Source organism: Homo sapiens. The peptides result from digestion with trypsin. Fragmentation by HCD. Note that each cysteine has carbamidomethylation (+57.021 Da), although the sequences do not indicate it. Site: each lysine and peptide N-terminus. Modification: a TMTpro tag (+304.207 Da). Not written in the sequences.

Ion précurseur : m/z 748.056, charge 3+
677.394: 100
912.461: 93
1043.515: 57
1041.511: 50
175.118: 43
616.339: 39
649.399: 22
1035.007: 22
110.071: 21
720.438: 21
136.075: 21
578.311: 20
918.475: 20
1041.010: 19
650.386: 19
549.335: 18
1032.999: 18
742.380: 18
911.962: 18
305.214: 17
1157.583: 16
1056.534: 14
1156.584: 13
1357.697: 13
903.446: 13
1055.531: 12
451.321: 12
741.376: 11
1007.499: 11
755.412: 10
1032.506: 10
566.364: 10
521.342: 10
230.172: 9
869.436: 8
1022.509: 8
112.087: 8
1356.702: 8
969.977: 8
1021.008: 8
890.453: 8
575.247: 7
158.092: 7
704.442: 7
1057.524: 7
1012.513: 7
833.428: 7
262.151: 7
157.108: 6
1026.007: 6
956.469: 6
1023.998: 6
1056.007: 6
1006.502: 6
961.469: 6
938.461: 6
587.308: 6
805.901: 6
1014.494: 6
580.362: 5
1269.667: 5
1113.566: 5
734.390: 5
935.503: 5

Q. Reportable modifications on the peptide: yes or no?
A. None to report.

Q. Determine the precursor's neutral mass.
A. Take the m/z, subtract 1.00728, multiply what remains by 3, and you get 2241.146 Da.

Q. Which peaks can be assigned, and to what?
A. {"110.071": "imm. H", "112.087": "imm. R-NH3", "136.075": "imm. Y", "157.108": "y1-H2O", "158.092": "y1-NH3", "175.118": "y1", "262.151": "y2", "305.214": "intact tag", "578.311": "b3", "587.308": "y10^2", "616.339": "y6", "741.376": "b4", "742.380": "precursor-NH3^3", "755.412": "y7-NH3", "869.436": "b5", "903.446": "b13-NH3^2", "911.962": "b13^2", "918.475": "y8-NH3", "935.503": "y8", "938.461": "b6-H2O", "956.469": "b6", "1026.007": "b16-NH3^2", "1055.531": "y9-NH3", "1056.534": "y9-NH3 13C", "1156.584": "y10-NH3", "1157.583": "y10-NH3 13C", "1269.667": "y11-NH3", "1356.702": "y12-NH3", "1357.697": "y12-NH3 13C"}

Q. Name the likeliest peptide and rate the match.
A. DSAYQSITHYRPVSASR
Probability correct: 99%
Could also be: n/a

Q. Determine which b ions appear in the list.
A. b3, b4, b5, b6 and b13.

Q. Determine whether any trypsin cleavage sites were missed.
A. No, none.

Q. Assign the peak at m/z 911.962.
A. The annotation at m/z 911.962 is b13^2, which stands for the first 13 residues (DSAYQSITHYRPV), charge 2+.

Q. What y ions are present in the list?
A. y1, y2, y6, y8 and y10.